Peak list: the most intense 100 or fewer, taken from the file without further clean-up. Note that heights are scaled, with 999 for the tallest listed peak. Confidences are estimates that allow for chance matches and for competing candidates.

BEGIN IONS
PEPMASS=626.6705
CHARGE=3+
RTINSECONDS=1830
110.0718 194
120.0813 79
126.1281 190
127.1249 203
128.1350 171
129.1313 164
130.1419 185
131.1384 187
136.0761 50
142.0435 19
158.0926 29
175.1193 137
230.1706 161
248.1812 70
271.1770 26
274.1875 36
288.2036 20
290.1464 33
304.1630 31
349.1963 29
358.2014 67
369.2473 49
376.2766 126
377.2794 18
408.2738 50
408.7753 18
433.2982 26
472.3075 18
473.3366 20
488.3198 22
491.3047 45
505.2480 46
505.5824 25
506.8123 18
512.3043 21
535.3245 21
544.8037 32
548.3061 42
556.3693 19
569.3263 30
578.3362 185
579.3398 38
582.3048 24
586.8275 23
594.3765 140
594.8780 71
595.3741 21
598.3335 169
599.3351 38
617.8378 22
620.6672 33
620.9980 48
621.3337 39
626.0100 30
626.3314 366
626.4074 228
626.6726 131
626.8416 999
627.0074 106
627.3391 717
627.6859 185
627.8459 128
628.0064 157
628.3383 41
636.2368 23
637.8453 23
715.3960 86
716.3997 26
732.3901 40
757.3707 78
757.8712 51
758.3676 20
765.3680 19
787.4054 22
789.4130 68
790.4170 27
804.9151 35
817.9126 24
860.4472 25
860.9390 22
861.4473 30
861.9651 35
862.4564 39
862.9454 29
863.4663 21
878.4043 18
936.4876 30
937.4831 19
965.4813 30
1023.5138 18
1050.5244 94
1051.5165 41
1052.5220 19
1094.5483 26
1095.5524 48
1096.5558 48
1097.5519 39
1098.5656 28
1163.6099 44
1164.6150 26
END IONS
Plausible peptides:
- (+229.16)-GPQGYGFNLHSDK(+229.16) (99%)
Chemical formula: C79[13C]8H130N20[15N]2O24 | Calculated mass: 1876.9837 Da | Error: +3.2 ppm | Bond coverage: 10 of 12 | Source protein: Na(+)/H(+) exchange regulatory cofactor NHE-RF2 (Nherf2, Q920G2) | Location: 157-169
Assigned peaks:
- 110.0718: imm(H)
- 120.0813: imm(F)
- 126.1281: reporter
- 127.1249: reporter
- 128.1350: reporter
- 129.1313: reporter
- 130.1419: reporter
- 131.1384: reporter
- 136.0761: imm(Y)
- 230.1706: whole tag
- 349.1963: y4-H2O++
- 358.2014: y4++
- 376.2766: y1
- 377.2794: y1 isotope
- 491.3047: y2
- 512.3043: b3
- 569.3263: b4
- 578.3362: y3
- 579.3398: y3 isotope
- 620.6672: precursor-H2O+++
- 620.9980: precursor-NH3+++
- 621.3337: precursor-NH3+++ isotope
- 626.6726: precursor+++
- 627.0074: precursor+++ isotope
- 715.3960: y4
- 716.3997: y4 isotope
- 732.3901: b5
- 787.4054: y12-H2O++
- 789.4130: b6
- 790.4170: b6 isotope
- 936.4876: b7
- 937.4831: b7 isotope
- 1050.5244: b8
- 1163.6099: b9
- 1164.6150: b9 isotope

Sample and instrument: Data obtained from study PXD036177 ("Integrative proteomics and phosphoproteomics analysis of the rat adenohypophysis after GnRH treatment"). Sample origin: Rattus norvegicus. The digest was prepared with trypsin. Setup: Q Exactive HF, HCD.